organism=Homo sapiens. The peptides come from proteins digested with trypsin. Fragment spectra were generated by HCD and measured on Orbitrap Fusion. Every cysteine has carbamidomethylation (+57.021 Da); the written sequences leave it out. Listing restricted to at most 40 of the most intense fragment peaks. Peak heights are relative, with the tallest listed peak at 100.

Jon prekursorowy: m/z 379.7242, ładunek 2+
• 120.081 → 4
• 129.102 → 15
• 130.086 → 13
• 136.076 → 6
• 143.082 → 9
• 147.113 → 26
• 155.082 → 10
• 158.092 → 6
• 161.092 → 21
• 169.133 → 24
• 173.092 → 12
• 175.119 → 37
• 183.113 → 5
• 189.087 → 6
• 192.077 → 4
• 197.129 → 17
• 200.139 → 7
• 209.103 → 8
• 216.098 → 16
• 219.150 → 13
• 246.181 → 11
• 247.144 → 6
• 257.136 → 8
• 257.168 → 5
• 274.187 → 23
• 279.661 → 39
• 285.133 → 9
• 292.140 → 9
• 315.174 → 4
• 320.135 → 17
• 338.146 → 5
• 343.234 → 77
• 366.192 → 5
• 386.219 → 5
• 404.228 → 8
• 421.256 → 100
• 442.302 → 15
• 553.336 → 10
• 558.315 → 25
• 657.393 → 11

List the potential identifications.
* TSQVPVK	99%

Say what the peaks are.
y3	343.234
y1	147.113
a2	161.092
y1-H2O	129.102
y4	442.302
y1-NH3	130.086
y6	657.393
y2	246.181
y5-NH3	553.336
b2	189.087

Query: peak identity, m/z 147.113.
The ion observed at m/z 147.113 is y1. It represents the last residue (K), charge 1+.

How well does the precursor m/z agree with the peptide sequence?
Theoretical m/z 379.7240; mass error +0.6 ppm.

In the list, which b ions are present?
b2.